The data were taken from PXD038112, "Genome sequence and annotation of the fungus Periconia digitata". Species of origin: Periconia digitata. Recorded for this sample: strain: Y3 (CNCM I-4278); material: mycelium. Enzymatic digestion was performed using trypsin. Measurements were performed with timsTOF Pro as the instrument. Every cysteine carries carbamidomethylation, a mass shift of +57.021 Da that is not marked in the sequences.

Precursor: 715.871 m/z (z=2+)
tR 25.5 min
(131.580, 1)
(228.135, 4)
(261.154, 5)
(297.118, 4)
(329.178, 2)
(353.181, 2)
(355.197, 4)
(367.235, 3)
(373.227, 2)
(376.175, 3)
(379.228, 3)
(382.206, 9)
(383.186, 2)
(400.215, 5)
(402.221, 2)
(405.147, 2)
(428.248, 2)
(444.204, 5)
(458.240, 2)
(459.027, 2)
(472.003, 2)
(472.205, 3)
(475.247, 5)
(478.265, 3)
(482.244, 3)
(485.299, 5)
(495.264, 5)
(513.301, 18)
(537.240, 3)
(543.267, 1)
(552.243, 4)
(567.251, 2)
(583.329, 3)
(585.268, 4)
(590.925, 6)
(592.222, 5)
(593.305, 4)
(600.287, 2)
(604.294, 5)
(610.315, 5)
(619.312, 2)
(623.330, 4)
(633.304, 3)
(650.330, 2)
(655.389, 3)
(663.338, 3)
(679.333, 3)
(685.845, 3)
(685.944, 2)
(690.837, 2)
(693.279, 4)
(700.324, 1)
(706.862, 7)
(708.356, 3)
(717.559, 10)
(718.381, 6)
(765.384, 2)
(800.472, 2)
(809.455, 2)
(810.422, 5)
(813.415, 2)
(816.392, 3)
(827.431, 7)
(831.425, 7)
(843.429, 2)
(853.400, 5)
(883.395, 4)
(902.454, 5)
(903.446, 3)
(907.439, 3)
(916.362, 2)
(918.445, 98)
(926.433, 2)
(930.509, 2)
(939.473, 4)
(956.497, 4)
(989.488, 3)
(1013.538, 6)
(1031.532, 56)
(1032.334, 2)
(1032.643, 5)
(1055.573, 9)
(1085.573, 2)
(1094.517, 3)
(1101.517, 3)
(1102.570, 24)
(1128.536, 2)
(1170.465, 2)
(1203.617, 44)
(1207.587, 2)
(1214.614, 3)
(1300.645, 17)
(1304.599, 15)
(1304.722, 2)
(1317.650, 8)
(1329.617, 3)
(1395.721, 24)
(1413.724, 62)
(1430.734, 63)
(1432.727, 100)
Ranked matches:
1. LNTALSNLEVDNK | almost certain
PTMs: none
Molecular formula: C60H103N17O23
Matched intensity: 51%
Cleavages seen: 10 of 12
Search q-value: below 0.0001
From protein: Valine--tRNA ligase, mitochondrial (PDIGIT_LOCUS2182, A0A9W4XL70)
Location: 372-384
Peak identities: 918.445 is y8; 1430.734 is precursor; 1031.532 is y9; 1203.617 is y11; 1102.570 is y10; 513.301 is b5; 1300.645 is y12-NH3; 1055.573 is b10; 382.206 is b4-H2O; 1317.650 is y12; 706.862 is precursor-H2O++; 831.425 is y7; 1013.538 is y9-H2O; 810.422 is b8-NH3; 475.247 is y4; 604.294 is y5; 261.154 is y2; 400.215 is b4; 444.204 is int SNLE; 956.497 is b9; 228.135 is b2; 939.473 is b9-NH3; 593.305 is y11-H2O++; 813.415 is y7-H2O; 809.455 is b8-H2O; 329.178 is b3; 650.330 is y12-H2O++; 428.248 is int LSNL; 383.186 is b4-NH3; 543.267 is y10-NH3++